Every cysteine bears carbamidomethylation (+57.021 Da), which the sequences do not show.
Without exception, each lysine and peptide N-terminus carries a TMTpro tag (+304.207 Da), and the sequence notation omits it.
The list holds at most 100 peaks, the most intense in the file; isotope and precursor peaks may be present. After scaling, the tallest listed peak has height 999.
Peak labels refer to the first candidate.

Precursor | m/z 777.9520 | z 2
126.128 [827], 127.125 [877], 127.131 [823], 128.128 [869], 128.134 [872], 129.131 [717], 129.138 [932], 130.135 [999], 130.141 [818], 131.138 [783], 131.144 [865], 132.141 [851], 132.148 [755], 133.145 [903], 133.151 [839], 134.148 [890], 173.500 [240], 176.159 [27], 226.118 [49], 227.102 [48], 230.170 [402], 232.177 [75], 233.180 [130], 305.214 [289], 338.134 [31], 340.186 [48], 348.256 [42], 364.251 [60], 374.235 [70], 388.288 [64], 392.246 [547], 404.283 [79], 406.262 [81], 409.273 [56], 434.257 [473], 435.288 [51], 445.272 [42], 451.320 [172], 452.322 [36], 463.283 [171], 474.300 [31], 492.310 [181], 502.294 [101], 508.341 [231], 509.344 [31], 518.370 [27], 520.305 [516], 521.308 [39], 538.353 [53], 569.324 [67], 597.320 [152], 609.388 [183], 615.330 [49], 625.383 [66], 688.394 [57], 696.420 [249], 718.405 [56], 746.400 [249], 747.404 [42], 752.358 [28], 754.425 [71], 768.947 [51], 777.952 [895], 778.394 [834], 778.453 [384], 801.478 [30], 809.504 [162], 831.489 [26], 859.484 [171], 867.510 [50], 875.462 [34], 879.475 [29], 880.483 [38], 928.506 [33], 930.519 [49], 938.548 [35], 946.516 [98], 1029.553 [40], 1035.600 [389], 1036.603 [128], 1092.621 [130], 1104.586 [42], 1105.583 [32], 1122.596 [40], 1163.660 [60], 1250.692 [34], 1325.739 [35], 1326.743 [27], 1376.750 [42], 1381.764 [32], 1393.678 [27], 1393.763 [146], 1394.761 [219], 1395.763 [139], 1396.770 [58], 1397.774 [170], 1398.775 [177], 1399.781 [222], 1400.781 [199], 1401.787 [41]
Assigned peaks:
ion	m/z
reporter ion	130.135
reporter ion	129.138
reporter ion	133.145
parent++	777.952
reporter ion	134.148
reporter ion	127.125
reporter ion	128.134
reporter ion	128.128
reporter ion	131.144
reporter ion	132.141
reporter ion	133.151
reporter ion	126.128
reporter ion	127.131
reporter ion	130.141
reporter ion	131.138
reporter ion	132.148
reporter ion	129.131
b1+	392.246
b2+	520.305
y7+	1035.600
parent++ iso1	778.453
cleaved tag	305.214
y4+	696.420
b4+	746.400
y2+	508.341
y3+	609.388
a2+	492.310
y1+	451.320
b5+	859.484
y5+	809.504
y7+ iso1	1036.603
b2-H2O+	502.294
b6+	946.516
a1+	364.251
y8+	1163.660
a4+	718.405
parent-H2O++	768.947
internal-QP	226.118
internal-PE	227.102
internal-PEL	340.186
b4+ iso1	747.404
b8+	1104.586
b7-H2O+	1029.553
b2+ iso1	521.308
y1+ iso1	452.322
y6+	938.548
b6-H2O+	928.506
b8+ iso1	1105.583
y2+ iso1	509.344
a5+	831.489
Rank 1: SQPELSTGK
Probability correct: 0.99
Calculated mass: 1553.8910 Da
Precursor error: -1.0 ppm
Explained intensity: 78%
Neutral mass: 1553.889 Da

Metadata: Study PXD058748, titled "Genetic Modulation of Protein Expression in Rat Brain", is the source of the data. Species: Rattus norvegicus. Sample details: material: whole brain. The peptides result from digestion with trypsin. Fragmentation was carried out by HCD, with Orbitrap Fusion as the instrument.